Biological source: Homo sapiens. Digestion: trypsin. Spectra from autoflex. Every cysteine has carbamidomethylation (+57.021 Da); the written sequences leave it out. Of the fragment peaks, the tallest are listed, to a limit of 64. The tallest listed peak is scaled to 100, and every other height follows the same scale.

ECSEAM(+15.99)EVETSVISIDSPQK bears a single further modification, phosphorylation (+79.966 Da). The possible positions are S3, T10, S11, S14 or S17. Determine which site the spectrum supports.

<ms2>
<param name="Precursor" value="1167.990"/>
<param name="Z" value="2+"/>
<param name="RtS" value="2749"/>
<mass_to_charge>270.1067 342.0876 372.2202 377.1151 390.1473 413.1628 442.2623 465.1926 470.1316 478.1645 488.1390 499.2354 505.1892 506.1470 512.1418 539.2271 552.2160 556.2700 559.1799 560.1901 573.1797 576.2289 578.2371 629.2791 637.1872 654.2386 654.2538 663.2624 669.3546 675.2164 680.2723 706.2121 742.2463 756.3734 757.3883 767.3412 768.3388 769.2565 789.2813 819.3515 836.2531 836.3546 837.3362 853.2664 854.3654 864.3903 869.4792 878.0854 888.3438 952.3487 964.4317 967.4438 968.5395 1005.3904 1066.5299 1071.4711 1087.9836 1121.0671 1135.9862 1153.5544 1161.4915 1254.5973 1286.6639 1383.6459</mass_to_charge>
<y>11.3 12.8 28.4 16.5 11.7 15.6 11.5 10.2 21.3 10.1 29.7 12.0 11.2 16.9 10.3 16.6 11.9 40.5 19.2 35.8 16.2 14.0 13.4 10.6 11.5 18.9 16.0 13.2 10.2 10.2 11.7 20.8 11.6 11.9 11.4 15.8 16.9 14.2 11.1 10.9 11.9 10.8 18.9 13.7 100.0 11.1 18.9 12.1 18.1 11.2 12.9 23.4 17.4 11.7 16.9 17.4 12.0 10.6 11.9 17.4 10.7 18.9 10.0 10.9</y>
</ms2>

The position is S17, as in ECSEAM(+15.99)EVETSVISIDS(+79.97)PQK. When tested against y4 at 539.2271, y5 at 654.2538 and y6 at 767.3412, the placement at S17 holds and the placement at S14 does not. Compatible with y7 at 854.3654, y8 at 967.4438 and y9 at 1066.5299: S17. Not compatible: S11. On the basis of y7 at 854.3654, y8 at 967.4438 and y10 at 1153.5544, the site that fits is S17, not T10.

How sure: confident, 99%
Peak identities:
y3	372.2202
y4	539.2271
y5	654.2538
y6	767.3412
y7	854.3654
y8	967.4438
y9	1066.5299
y10	1153.5544
y11	1254.5973
y12	1383.6459
b3	377.1151
b4	506.1470
b7	853.2664
b8	952.3487
y5-H3PO4	556.2700
y6-H3PO4	669.3546
y7-H2O	836.3546
y7-NH3	837.3362
y8-H3PO4	869.4792
y9-H3PO4	968.5395
y14-H3PO4^2	757.3883
b4-H2O	488.1390
b5-H2O	559.1799
b6-H2O	706.2121
b8-CH4SO	888.3438
a4	478.1645